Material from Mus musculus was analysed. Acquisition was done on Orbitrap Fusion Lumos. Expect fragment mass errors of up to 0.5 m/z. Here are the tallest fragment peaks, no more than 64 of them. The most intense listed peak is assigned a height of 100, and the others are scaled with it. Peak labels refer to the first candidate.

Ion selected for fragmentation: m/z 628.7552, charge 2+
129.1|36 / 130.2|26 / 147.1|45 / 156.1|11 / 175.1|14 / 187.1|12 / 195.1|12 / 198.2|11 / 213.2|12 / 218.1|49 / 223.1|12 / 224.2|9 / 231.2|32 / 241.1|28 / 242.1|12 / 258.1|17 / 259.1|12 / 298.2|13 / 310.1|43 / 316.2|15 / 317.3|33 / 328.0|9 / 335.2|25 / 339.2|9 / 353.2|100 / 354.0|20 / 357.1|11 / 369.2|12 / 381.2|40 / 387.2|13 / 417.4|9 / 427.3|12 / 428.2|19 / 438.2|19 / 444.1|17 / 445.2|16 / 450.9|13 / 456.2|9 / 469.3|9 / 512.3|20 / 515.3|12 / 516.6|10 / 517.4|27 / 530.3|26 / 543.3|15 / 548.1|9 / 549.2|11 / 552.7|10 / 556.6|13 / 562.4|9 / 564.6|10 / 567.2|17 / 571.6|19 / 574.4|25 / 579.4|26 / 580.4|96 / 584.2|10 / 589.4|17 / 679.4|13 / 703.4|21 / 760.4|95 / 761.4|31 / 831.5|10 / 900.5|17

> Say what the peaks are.
147.1 is y(1), 218.1 is y(2), 317.3 is y(3), 574.4 is y(5), 703.4 is y(6), 760.4 is y(7), 381.2 is y(7)^2, 831.5 is y(8), 259.1 is b(2), 129.1 is y(1)-H2O, 427.3 is y(4)-H2O, 900.5 is y(9)-H3PO4, 241.1 is b(2)-H2O, 456.2 is b(5)-H3PO4, 231.2 is a(2), 469.3 is a(4), 761.4 is y(7) iso1

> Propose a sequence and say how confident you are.
EES(+79.97)AGEEQVAK
Confidence: confident
Could also be: n/a

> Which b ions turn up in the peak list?
b2.

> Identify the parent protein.
Neurofilament light polypeptide (Nefl, P08551), residues 530 to 540.

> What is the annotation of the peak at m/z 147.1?
The peak at m/z 147.1 belongs to y(1), i.e. the last residue (K), charge 1+.